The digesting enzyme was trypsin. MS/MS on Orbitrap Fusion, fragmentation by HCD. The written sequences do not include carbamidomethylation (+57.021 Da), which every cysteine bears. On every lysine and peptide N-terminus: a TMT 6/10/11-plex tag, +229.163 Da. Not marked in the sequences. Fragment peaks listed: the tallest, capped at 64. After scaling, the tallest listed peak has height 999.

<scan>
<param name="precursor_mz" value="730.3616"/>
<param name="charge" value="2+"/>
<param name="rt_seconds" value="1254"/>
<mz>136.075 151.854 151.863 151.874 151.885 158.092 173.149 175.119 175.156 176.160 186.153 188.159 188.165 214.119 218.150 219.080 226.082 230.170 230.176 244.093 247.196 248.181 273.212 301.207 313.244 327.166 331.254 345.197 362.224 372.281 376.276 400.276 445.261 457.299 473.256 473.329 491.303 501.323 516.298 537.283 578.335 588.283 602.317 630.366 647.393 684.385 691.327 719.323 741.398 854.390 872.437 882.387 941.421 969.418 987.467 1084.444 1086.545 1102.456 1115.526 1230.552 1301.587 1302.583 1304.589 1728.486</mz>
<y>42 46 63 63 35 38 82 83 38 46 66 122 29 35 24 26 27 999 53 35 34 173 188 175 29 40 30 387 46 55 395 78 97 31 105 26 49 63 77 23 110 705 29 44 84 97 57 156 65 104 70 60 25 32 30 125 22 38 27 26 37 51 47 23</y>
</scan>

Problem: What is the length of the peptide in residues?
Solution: Peptide length = 8 residues.

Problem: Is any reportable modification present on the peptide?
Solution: The answer is no.

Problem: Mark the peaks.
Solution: y1 +K = 376.28, y2 +D = 491.30, y3 +S = 578.34, y4 +Y = 741.40, y5 +M = 872.44, y6 +D = 987.47, y7 +Q = 1115.53, b1 +D = 345.20, b2 +Q = 473.26, b3 +D = 588.28, b4 +M = 719.32, b5 +Y = 882.39, b6 +S = 969.42, b7 +D = 1084.44, a2 = 445.26, a4 = 691.33, a5 = 854.39, a6 = 941.42, QD internal = 244.09, imm Y = 136.08, whole tag = 230.17

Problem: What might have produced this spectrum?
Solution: DQDMYSDK
Certainty: 99%

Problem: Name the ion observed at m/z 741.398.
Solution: The ion y4 accounts for m/z 741.398: the last 4 residues (YSDK), charge 1+.

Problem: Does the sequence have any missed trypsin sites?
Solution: There are none.